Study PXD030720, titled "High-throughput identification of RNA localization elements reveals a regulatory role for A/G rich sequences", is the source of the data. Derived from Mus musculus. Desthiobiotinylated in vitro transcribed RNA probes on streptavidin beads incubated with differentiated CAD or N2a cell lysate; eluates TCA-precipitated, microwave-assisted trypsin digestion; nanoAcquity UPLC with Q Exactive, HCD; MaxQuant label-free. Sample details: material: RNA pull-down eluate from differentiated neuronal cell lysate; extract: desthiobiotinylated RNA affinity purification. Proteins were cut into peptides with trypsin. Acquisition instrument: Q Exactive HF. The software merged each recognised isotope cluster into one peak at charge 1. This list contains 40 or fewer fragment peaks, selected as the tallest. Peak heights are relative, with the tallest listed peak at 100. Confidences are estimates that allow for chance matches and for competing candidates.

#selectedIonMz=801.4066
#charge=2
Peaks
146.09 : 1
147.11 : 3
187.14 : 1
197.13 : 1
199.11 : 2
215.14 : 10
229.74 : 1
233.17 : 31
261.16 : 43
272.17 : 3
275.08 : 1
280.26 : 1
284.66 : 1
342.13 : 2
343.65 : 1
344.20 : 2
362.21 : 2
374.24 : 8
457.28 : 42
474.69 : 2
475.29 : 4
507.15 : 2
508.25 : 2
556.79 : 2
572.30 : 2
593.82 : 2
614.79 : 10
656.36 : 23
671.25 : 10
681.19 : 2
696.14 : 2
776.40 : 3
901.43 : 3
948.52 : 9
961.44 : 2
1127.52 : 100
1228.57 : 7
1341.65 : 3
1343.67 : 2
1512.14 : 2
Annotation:
147.11 → y1
457.28 → y4
572.30 → y5
901.43 → y8
1127.52 → y10
1228.57 → y11
614.79 → y11^2
261.16 → b2
374.24 → b3
475.29 → b4
1341.65 → b12
233.17 → a2
187.14 → internal LT-CO
197.13 → internal PV
199.11 → internal TP
215.14 → internal LT
342.13 → internal PED
344.20 → internal FLT-H2O
362.21 → internal FLT
671.25 → internal PEDVDD
Ranking:
#1 LFLTPEDVDDPVNK (almost certain)
PTMs: none
Calculated monoisotopic mass: 1600.7985 Da
Matched intensity: 81%
Backbone bonds with an ion: 8 of 13
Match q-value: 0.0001
From protein: Pseudouridylate synthase PUS7L (Pus7l, Q8CE46)
Order not fixed by the main ion series: L1-F2, P5-E6, D7-D9, P11-V12